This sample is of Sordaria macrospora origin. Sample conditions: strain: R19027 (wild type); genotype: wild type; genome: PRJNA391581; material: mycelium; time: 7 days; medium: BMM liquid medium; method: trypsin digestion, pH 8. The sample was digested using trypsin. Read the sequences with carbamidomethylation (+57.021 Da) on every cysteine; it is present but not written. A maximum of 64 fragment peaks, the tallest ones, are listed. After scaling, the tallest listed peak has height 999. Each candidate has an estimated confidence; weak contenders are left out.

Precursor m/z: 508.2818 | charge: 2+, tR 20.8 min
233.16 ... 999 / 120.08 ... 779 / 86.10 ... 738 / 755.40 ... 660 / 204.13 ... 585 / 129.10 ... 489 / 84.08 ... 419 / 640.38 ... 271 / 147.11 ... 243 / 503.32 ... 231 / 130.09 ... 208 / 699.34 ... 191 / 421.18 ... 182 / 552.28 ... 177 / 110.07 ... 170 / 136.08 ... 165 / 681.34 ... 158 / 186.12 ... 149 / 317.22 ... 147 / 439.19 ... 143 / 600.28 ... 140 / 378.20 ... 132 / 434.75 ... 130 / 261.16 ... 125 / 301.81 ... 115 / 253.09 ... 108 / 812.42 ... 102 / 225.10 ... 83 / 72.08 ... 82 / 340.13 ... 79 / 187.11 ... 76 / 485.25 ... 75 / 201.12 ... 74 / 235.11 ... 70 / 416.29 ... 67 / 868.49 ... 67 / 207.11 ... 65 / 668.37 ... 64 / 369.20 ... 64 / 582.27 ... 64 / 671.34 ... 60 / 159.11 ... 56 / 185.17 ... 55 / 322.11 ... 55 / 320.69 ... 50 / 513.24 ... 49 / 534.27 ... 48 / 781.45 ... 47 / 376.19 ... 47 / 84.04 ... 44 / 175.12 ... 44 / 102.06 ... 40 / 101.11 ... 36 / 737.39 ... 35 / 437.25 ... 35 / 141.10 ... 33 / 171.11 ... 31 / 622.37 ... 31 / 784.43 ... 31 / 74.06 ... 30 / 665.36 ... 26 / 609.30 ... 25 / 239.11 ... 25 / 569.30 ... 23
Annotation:
ion	m/z
y1	147.11
y2	204.13
y3	317.22
y4	416.29
y5	503.32
y6	640.38
y6^2	320.69
y7	755.40
y7^2	378.20
y8	868.49
y8^2	434.75
b2	261.16
b3	376.19
b4	513.24
b5	600.28
b6	699.34
b7	812.42
y1-H2O	129.10
y1-NH3	130.09
y2-H2O	186.12
y2-NH3	187.11
y6-H2O	622.37
y7-H2O^2	369.20
b5-H2O	582.27
b6-H2O	681.34
a2	233.16
a4	485.25
a7	784.43
internal IG	171.11
internal HS	225.10
internal DH	253.09
internal DHS-H2O	322.11
internal DHS	340.13
internal HSVI	437.25
internal DHSV	439.19
imm(V)	72.08
imm(K-NH3)	84.08
imm(L/I)	86.10
imm(K)	101.11
imm(H)	110.07
imm(F)	120.08
ID: FIDHSVIGK
Confidence in the match: high, 99%
Mods: none
Calculated monoisotopic mass: 1014.5498 Da
Precursor mass error: -0.8 ppm
Share of listed intensity explained: 85%
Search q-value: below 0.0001
From protein: Histone-lysine N-methyltransferase, H3 lysine-9 specific dim-5 (SMACR_07345, A0A8S8ZS32)
Protein positions: 58-66
Protein's organism: Sordaria macrospora
Precursor neutral mass: 1014.549 Da